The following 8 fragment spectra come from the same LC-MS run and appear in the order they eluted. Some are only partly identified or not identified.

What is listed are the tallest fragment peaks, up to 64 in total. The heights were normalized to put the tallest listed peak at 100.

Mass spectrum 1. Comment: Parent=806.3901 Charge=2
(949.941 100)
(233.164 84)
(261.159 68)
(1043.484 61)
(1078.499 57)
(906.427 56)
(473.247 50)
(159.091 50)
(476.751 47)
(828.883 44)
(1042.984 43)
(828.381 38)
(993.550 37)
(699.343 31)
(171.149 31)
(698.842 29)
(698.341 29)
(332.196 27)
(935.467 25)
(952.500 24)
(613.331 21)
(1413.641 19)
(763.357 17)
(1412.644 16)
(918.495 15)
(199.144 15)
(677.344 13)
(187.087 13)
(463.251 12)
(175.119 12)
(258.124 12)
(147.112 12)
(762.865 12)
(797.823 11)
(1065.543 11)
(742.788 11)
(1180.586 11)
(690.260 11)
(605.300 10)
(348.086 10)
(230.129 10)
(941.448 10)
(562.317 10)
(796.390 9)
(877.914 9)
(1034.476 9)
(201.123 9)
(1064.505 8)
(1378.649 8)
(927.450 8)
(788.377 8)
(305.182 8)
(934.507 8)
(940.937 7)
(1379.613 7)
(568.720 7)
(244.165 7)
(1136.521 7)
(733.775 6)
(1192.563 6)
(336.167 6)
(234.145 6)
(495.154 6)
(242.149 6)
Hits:
1. VVCEDFLQDVSASAK at M+1: very likely, 90%
Protein: Poly [ADP-ribose] polymerase 1 (Parp1, P27008)
Position in protein: 454-468
Protein's organism: Rattus norvegicus
Ions assigned:
(949.941 100) = n/a
(233.164 84) = n/a
(261.159 68) = n/a
(1043.484 61) = n/a
(1078.499 57) = n/a
(906.427 56) = n/a
(473.247 50) = n/a
(159.091 50) = n/a
(476.751 47) = n/a
(828.883 44) = n/a
(1042.984 43) = n/a
(828.381 38) = n/a
(993.550 37) = n/a
(699.343 31) = n/a
(171.149 31) = a2
(698.842 29) = n/a
(698.341 29) = n/a
(332.196 27) = n/a
(935.467 25) = n/a
(952.500 24) = n/a
(613.331 21) = n/a
(1413.641 19) = y13 iso1
(763.357 17) = n/a
(1412.644 16) = y13
(918.495 15) = y9
(199.144 15) = b2
(677.344 13) = y7
(187.087 13) = n/a
(463.251 12) = y5
(175.119 12) = n/a
(258.124 12) = n/a
(147.112 12) = y1
(762.865 12) = n/a
(797.823 11) = n/a
(1065.543 11) = y10
(742.788 11) = n/a
(1180.586 11) = y11
(690.260 11) = n/a
(605.300 10) = n/a
(348.086 10) = n/a
(230.129 10) = n/a
(941.448 10) = n/a
(562.317 10) = y6
(796.390 9) = n/a
(877.914 9) = n/a
(1034.476 9) = n/a
(201.123 9) = y2-NH3
(1064.505 8) = n/a
(1378.649 8) = n/a
(927.450 8) = n/a
(788.377 8) = b7-H2O
(305.182 8) = y3
(934.507 8) = n/a
(940.937 7) = n/a
(1379.613 7) = n/a
(568.720 7) = n/a
(244.165 7) = n/a
(1136.521 7) = n/a
(733.775 6) = n/a
(1192.563 6) = n/a
(336.167 6) = n/a
(234.145 6) = n/a
(495.154 6) = n/a
(242.149 6) = n/a

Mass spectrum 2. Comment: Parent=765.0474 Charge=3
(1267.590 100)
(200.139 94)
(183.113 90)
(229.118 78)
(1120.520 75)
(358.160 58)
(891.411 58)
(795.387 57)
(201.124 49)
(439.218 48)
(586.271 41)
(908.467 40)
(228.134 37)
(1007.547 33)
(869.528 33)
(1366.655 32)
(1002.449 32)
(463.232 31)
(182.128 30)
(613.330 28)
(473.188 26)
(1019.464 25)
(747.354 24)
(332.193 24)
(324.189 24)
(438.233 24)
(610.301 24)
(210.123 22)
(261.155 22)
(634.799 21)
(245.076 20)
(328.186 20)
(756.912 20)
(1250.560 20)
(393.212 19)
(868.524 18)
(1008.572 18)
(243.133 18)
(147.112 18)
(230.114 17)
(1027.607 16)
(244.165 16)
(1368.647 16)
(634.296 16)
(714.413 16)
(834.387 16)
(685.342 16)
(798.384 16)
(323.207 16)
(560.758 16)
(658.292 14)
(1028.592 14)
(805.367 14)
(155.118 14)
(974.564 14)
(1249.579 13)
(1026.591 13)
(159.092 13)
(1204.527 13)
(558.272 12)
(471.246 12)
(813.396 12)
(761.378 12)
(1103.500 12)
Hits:
1. QVLDLEDLVFTQGSHFMANK at M+1: very likely, 90%
Ions assigned:
(1267.590 100) = y11
(200.139 94) = a2
(183.113 90) = n/a
(229.118 78) = internal LD
(1120.520 75) = y10
(358.160 58) = internal DLE
(891.411 58) = y8
(795.387 57) = b7-H2O
(201.124 49) = internal LD-CO
(439.218 48) = b4-NH3
(586.271 41) = n/a
(908.467 40) = b8-H2O
(228.134 37) = b2
(1007.547 33) = b9-H2O
(869.528 33) = n/a
(1366.655 32) = y12
(1002.449 32) = y9-NH3
(463.232 31) = y4
(182.128 30) = n/a
(613.330 28) = n/a
(473.188 26) = internal DLED
(1019.464 25) = y9
(747.354 24) = y6
(332.193 24) = y3
(324.189 24) = b3-NH3
(438.233 24) = b4-H2O
(610.301 24) = y5
(210.123 22) = b2-H2O
(261.155 22) = y2
(634.799 21) = y11++ iso1
(245.076 20) = internal ED
(328.186 20) = internal VLD
(756.912 20) = n/a
(1250.560 20) = y11-NH3
(393.212 19) = n/a
(868.524 18) = n/a
(1008.572 18) = n/a
(243.133 18) = internal LE
(147.112 18) = y1
(230.114 17) = internal TQ
(1027.607 16) = n/a
(244.165 16) = n/a
(1368.647 16) = n/a
(634.296 16) = y11++
(714.413 16) = n/a
(834.387 16) = y7
(685.342 16) = n/a
(798.384 16) = n/a
(323.207 16) = b3-H2O
(560.758 16) = y10++
(658.292 14) = n/a
(1028.592 14) = n/a
(805.367 14) = n/a
(155.118 14) = n/a
(974.564 14) = n/a
(1249.579 13) = y11-H2O
(1026.591 13) = n/a
(159.092 13) = n/a
(1204.527 13) = n/a
(558.272 12) = n/a
(471.246 12) = internal LDLE
(813.396 12) = b7
(761.378 12) = n/a
(1103.500 12) = y10-NH3

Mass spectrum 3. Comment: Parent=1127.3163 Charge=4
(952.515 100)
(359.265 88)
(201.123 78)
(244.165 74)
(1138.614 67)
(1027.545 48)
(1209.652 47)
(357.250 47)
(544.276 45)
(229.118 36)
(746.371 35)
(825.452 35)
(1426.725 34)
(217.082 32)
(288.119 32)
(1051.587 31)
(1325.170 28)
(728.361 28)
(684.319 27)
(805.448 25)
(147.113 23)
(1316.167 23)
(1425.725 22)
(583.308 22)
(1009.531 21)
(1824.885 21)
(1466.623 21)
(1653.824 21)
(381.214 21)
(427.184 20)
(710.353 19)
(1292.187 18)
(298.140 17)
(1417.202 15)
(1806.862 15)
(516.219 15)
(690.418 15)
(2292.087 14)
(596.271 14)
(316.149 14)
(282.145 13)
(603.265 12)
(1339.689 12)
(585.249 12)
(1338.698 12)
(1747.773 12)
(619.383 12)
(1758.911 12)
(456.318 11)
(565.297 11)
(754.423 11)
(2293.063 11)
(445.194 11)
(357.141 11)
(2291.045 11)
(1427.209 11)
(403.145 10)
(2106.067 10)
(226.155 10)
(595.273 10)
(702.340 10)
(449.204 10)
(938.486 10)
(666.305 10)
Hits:
1. WFTHASPTLFNAGTNRPQLSSCFLLSMKDDSIEGIYDTLK at M+2: toss-up, 50%
2. DLIEDEAEEVGVTLKSTQPTLWM[Oxidation]GVATDAWTAPIAAQIYKK at M+1: long shot, 10%
3. WFTHASPTLFN[Deamidated]AGTNRPQLSSCFLLSMKDDSIEGIYDTLK at M+1: long shot, 5%
Ions assigned, assuming the first:
(952.515 100) = n/a
(359.265 88) = n/a
(201.123 78) = n/a
(244.165 74) = n/a
(1138.614 67) = y10
(1027.545 48) = n/a
(1209.652 47) = n/a
(357.250 47) = n/a
(544.276 45) = n/a
(229.118 36) = n/a
(746.371 35) = n/a
(825.452 35) = n/a
(1426.725 34) = n/a
(217.082 32) = n/a
(288.119 32) = n/a
(1051.587 31) = y9
(1325.170 28) = n/a
(728.361 28) = n/a
(684.319 27) = n/a
(805.448 25) = n/a
(147.113 23) = y1
(1316.167 23) = n/a
(1425.725 22) = n/a
(583.308 22) = n/a
(1009.531 21) = n/a
(1824.885 21) = n/a
(1466.623 21) = n/a
(1653.824 21) = n/a
(381.214 21) = n/a
(427.184 20) = n/a
(710.353 19) = n/a
(1292.187 18) = n/a
(298.140 17) = n/a
(1417.202 15) = n/a
(1806.862 15) = n/a
(516.219 15) = n/a
(690.418 15) = n/a
(2292.087 14) = n/a
(596.271 14) = n/a
(316.149 14) = b2-H2O
(282.145 13) = n/a
(603.265 12) = n/a
(1339.689 12) = n/a
(585.249 12) = n/a
(1338.698 12) = n/a
(1747.773 12) = n/a
(619.383 12) = n/a
(1758.911 12) = n/a
(456.318 11) = n/a
(565.297 11) = n/a
(754.423 11) = n/a
(2293.063 11) = n/a
(445.194 11) = n/a
(357.141 11) = n/a
(2291.045 11) = n/a
(1427.209 11) = n/a
(403.145 10) = n/a
(2106.067 10) = n/a
(226.155 10) = n/a
(595.273 10) = n/a
(702.340 10) = n/a
(449.204 10) = n/a
(938.486 10) = y8
(666.305 10) = n/a

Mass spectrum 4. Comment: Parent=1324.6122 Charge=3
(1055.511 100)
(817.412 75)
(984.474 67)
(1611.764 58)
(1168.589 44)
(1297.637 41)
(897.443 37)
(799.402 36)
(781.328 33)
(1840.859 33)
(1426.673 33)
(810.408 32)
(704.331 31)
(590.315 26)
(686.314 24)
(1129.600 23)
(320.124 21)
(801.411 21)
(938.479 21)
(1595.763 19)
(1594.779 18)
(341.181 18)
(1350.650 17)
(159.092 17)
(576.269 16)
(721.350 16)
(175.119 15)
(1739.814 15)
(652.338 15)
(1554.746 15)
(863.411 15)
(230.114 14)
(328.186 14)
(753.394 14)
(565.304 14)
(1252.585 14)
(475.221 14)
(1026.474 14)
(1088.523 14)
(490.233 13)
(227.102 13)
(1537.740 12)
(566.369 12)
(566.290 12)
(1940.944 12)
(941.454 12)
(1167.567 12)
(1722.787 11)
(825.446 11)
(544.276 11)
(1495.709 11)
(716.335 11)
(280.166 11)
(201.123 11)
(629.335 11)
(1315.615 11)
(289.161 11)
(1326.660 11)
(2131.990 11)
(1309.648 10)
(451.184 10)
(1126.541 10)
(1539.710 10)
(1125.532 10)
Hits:
1. GFDFQWPQPDKPMFFYVTQGQEEIASSGTSYLNR at M+1: likely, 65%
2. GFDFQWPQ[Deamidated]PDKPMFFYVTQGQEEIASSGTSYLNR: long shot, 15%
Ions assigned, assuming the first:
(1055.511 100) = y10
(817.412 75) = n/a
(984.474 67) = y9
(1611.764 58) = y15
(1168.589 44) = y11
(1297.637 41) = y12
(897.443 37) = y8
(799.402 36) = n/a
(781.328 33) = b6
(1840.859 33) = y17
(1426.673 33) = y13
(810.408 32) = y7
(704.331 31) = n/a
(590.315 26) = n/a
(686.314 24) = n/a
(1129.600 23) = n/a
(320.124 21) = b3
(801.411 21) = n/a
(938.479 21) = n/a
(1595.763 19) = y28++
(1594.779 18) = n/a
(341.181 18) = internal PDK
(1350.650 17) = n/a
(159.092 17) = imm. W
(576.269 16) = n/a
(721.350 16) = n/a
(175.119 15) = y1
(1739.814 15) = y16
(652.338 15) = y5
(1554.746 15) = y14
(863.411 15) = n/a
(230.114 14) = internal TQ
(328.186 14) = n/a
(753.394 14) = y6
(565.304 14) = y4
(1252.585 14) = n/a
(475.221 14) = n/a
(1026.474 14) = n/a
(1088.523 14) = n/a
(490.233 13) = n/a
(227.102 13) = n/a
(1537.740 12) = n/a
(566.369 12) = n/a
(566.290 12) = internal PQPDK
(1940.944 12) = n/a
(941.454 12) = n/a
(1167.567 12) = n/a
(1722.787 11) = y16-NH3
(825.446 11) = n/a
(544.276 11) = n/a
(1495.709 11) = n/a
(716.335 11) = n/a
(280.166 11) = n/a
(201.123 11) = internal VT
(629.335 11) = n/a
(1315.615 11) = n/a
(289.161 11) = y2
(1326.660 11) = n/a
(2131.990 11) = n/a
(1309.648 10) = n/a
(451.184 10) = n/a
(1126.541 10) = n/a
(1539.710 10) = n/a
(1125.532 10) = y20++

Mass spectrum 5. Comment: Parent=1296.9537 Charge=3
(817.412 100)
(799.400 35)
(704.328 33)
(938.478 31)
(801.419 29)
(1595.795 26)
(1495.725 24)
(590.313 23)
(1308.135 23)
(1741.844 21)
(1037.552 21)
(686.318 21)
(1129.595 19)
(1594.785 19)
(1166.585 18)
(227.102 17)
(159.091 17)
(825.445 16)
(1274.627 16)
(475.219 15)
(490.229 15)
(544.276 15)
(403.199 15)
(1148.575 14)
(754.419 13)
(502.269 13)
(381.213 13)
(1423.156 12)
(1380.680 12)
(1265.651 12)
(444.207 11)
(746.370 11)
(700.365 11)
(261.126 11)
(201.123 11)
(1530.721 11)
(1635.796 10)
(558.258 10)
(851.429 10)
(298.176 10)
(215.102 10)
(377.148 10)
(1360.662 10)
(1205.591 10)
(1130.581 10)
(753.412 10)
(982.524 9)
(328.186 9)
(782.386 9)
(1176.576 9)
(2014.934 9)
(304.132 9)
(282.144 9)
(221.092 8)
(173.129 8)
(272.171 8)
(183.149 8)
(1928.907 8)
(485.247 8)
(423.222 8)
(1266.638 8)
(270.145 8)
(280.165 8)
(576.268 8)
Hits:
1. VTCVVVDVSEEEPDVQFSWFVNN[Deamidated]VEVHTAQTQPR: likely, 80%
Ions assigned:
(817.412 100) = n/a
(799.400 35) = n/a
(704.328 33) = n/a
(938.478 31) = y8
(801.419 29) = y7
(1595.795 26) = n/a
(1495.725 24) = n/a
(590.313 23) = n/a
(1308.135 23) = n/a
(1741.844 21) = n/a
(1037.552 21) = y9
(686.318 21) = n/a
(1129.595 19) = n/a
(1594.785 19) = n/a
(1166.585 18) = y10
(227.102 17) = n/a
(159.091 17) = imm. W
(825.445 16) = n/a
(1274.627 16) = n/a
(475.219 15) = n/a
(490.229 15) = internal DVQF
(544.276 15) = n/a
(403.199 15) = b4
(1148.575 14) = y10-H2O
(754.419 13) = n/a
(502.269 13) = b5
(381.213 13) = n/a
(1423.156 12) = n/a
(1380.680 12) = y12
(1265.651 12) = y11
(444.207 11) = n/a
(746.370 11) = n/a
(700.365 11) = y6
(261.126 11) = n/a
(201.123 11) = b2
(1530.721 11) = n/a
(1635.796 10) = n/a
(558.258 10) = n/a
(851.429 10) = n/a
(298.176 10) = n/a
(215.102 10) = n/a
(377.148 10) = n/a
(1360.662 10) = n/a
(1205.591 10) = n/a
(1130.581 10) = n/a
(753.412 10) = n/a
(982.524 9) = n/a
(328.186 9) = internal VEV
(782.386 9) = n/a
(1176.576 9) = n/a
(2014.934 9) = n/a
(304.132 9) = b3
(282.144 9) = n/a
(221.092 8) = n/a
(173.129 8) = a2
(272.171 8) = y2
(183.149 8) = n/a
(1928.907 8) = n/a
(485.247 8) = n/a
(423.222 8) = n/a
(1266.638 8) = n/a
(270.145 8) = n/a
(280.165 8) = n/a
(576.268 8) = n/a

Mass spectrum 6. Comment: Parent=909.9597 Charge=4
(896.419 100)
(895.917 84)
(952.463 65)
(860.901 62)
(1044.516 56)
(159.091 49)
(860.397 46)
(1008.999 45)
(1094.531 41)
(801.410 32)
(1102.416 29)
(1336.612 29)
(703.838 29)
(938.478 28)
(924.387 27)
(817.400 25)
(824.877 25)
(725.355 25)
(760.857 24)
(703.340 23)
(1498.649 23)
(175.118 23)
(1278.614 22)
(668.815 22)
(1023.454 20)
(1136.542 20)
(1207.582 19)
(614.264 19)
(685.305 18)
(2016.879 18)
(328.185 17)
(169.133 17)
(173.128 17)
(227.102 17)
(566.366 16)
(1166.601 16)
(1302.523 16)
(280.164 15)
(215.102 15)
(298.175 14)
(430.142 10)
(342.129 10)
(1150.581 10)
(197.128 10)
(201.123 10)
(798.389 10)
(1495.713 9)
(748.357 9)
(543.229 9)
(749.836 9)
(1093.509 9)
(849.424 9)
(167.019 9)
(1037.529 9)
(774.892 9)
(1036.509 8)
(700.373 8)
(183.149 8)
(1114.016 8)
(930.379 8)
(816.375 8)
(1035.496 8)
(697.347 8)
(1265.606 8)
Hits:
1. GWTAEGHQGGLLELVALLAAQDMVEAVREEEASR at M+1: very likely, 90%
Protein: PNMA family member 8B (Pnma8b, D3ZQN3)
Position in protein: 461-494
Protein's organism: Rattus norvegicus
Ions assigned:
(896.419 100) = y16++ iso1
(895.917 84) = y16++
(952.463 65) = y17++
(860.901 62) = y15++ iso1
(1044.516 56) = y19++
(159.091 49) = imm. W
(860.397 46) = y15++
(1008.999 45) = y18++
(1094.531 41) = n/a
(801.410 32) = b16-H2O++
(1102.416 29) = n/a
(1336.612 29) = b13
(703.838 29) = y12++ iso1
(938.478 28) = n/a
(924.387 27) = b9
(817.400 25) = n/a
(824.877 25) = y14++
(725.355 25) = b14++
(760.857 24) = y13++
(703.340 23) = y12++
(1498.649 23) = n/a
(175.118 23) = y1
(1278.614 22) = n/a
(668.815 22) = b13++
(1023.454 20) = n/a
(1136.542 20) = n/a
(1207.582 19) = b12
(614.264 19) = n/a
(685.305 18) = n/a
(2016.879 18) = n/a
(328.185 17) = n/a
(169.133 17) = n/a
(173.128 17) = n/a
(227.102 17) = n/a
(566.366 16) = n/a
(1166.601 16) = n/a
(1302.523 16) = n/a
(280.164 15) = n/a
(215.102 15) = n/a
(298.175 14) = n/a
(430.142 10) = n/a
(342.129 10) = n/a
(1150.581 10) = y21++
(197.128 10) = n/a
(201.123 10) = n/a
(798.389 10) = n/a
(1495.713 9) = n/a
(748.357 9) = n/a
(543.229 9) = n/a
(749.836 9) = n/a
(1093.509 9) = n/a
(849.424 9) = n/a
(167.019 9) = n/a
(1037.529 9) = n/a
(774.892 9) = b15++
(1036.509 8) = n/a
(700.373 8) = n/a
(183.149 8) = n/a
(1114.016 8) = n/a
(930.379 8) = n/a
(816.375 8) = y14-NH3++
(1035.496 8) = n/a
(697.347 8) = n/a
(1265.606 8) = n/a

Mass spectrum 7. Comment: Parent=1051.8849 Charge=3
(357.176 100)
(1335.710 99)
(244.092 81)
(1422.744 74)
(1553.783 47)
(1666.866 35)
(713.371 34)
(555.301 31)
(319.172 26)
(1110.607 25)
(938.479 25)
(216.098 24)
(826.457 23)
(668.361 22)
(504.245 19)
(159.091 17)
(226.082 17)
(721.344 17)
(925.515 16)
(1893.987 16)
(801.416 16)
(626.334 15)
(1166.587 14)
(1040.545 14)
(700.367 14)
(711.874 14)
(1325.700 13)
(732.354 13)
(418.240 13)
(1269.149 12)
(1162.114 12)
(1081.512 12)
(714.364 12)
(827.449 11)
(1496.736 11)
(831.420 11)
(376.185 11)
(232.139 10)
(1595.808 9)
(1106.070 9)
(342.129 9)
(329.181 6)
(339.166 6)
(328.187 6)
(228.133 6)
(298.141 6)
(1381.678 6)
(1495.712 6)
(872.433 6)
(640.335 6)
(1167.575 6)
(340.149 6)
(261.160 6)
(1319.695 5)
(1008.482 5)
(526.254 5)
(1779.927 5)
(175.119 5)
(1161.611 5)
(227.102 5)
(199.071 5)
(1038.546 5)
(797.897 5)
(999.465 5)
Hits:
1. NELFLDVLESVNLLMSPQGQVLSAHVSGR at M+1: likely, 75%
Ions assigned:
(357.176 100) = b3
(1335.710 99) = y13
(244.092 81) = b2
(1422.744 74) = y14
(1553.783 47) = y15
(1666.866 35) = y16
(713.371 34) = y7
(555.301 31) = y5
(319.172 26) = y3
(1110.607 25) = y11
(938.479 25) = n/a
(216.098 24) = a2
(826.457 23) = y8
(668.361 22) = y13++
(504.245 19) = b4
(159.091 17) = n/a
(226.082 17) = b2-H2O
(721.344 17) = n/a
(925.515 16) = y9
(1893.987 16) = y18
(801.416 16) = n/a
(626.334 15) = y6
(1166.587 14) = n/a
(1040.545 14) = y20++
(700.367 14) = n/a
(711.874 14) = y14++
(1325.700 13) = n/a
(732.354 13) = b6
(418.240 13) = y4
(1269.149 12) = n/a
(1162.114 12) = y22++ iso1
(1081.512 12) = n/a
(714.364 12) = n/a
(827.449 11) = n/a
(1496.736 11) = n/a
(831.420 11) = b7
(376.185 11) = internal FLD
(232.139 10) = y2
(1595.808 9) = n/a
(1106.070 9) = n/a
(342.129 9) = n/a
(329.181 6) = a3
(339.166 6) = b3-H2O
(328.187 6) = internal LDV
(228.133 6) = internal NL
(298.141 6) = n/a
(1381.678 6) = n/a
(1495.712 6) = n/a
(872.433 6) = n/a
(640.335 6) = n/a
(1167.575 6) = n/a
(340.149 6) = b3-NH3
(261.160 6) = internal LF
(1319.695 5) = n/a
(1008.482 5) = n/a
(526.254 5) = n/a
(1779.927 5) = n/a
(175.119 5) = y1
(1161.611 5) = y22++
(227.102 5) = n/a
(199.071 5) = n/a
(1038.546 5) = n/a
(797.897 5) = n/a
(999.465 5) = n/a

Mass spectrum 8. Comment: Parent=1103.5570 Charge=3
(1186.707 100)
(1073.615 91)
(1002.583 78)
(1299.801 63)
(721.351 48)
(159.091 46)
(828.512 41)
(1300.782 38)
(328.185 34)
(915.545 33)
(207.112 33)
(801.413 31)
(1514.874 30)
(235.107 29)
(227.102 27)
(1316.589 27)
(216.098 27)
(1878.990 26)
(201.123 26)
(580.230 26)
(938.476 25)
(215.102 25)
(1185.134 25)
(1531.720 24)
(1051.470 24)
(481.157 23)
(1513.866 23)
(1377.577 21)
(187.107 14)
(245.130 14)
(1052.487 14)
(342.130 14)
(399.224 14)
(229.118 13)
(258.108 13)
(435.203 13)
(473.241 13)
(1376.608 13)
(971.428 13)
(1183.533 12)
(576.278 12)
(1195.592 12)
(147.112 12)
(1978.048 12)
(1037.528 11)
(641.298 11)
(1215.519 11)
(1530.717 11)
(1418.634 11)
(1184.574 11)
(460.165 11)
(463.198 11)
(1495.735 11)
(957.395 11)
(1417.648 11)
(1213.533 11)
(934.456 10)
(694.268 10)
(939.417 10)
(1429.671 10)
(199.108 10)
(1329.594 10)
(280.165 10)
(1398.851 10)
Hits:
1. YASQEDMIIMFVDSYDVILASSPTELLKK at M+2: near certain, 99%
Protein: Multifunctional procollagen lysine hydroxylase and glycosyltransferase LH3 (Plod3, Q5U367)
Position in protein: 103-131
Protein's organism: Rattus norvegicus
Ions assigned:
(1186.707 100) = y11
(1073.615 91) = y10
(1002.583 78) = y9
(1299.801 63) = y12
(721.351 48) = n/a
(159.091 46) = n/a
(828.512 41) = y7
(1300.782 38) = n/a
(328.185 34) = internal DVI
(915.545 33) = y8
(207.112 33) = a2
(801.413 31) = n/a
(1514.874 30) = y14 iso1
(235.107 29) = b2
(227.102 27) = n/a
(1316.589 27) = n/a
(216.098 27) = internal SQ
(1878.990 26) = y17
(201.123 26) = n/a
(580.230 26) = n/a
(938.476 25) = n/a
(215.102 25) = internal VD
(1185.134 25) = y21++
(1531.720 24) = n/a
(1051.470 24) = b9
(481.157 23) = internal DSYD
(1513.866 23) = y14
(1377.577 21) = n/a
(187.107 14) = internal VD-CO
(245.130 14) = internal MI
(1052.487 14) = n/a
(342.130 14) = n/a
(399.224 14) = n/a
(229.118 13) = n/a
(258.108 13) = internal QE
(435.203 13) = n/a
(473.241 13) = internal DMII
(1376.608 13) = n/a
(971.428 13) = n/a
(1183.533 12) = n/a
(576.278 12) = n/a
(1195.592 12) = n/a
(147.112 12) = y1
(1978.048 12) = y18
(1037.528 11) = n/a
(641.298 11) = n/a
(1215.519 11) = n/a
(1530.717 11) = n/a
(1418.634 11) = n/a
(1184.574 11) = n/a
(460.165 11) = internal SQED
(463.198 11) = n/a
(1495.735 11) = n/a
(957.395 11) = n/a
(1417.648 11) = n/a
(1213.533 11) = n/a
(934.456 10) = n/a
(694.268 10) = b6
(939.417 10) = n/a
(1429.671 10) = n/a
(199.108 10) = internal PT
(1329.594 10) = b11
(280.165 10) = n/a
(1398.851 10) = y13

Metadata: Sample organism: Rattus norvegicus. Experimental condition: material: beta cell line (insulinoma cells); extract: anti-FLAG co-immunoprecipitate, on-bead tryptic digest. The sample was digested using trypsin. The fragmentation method was HCD, and the measurements were made on Q Exactive.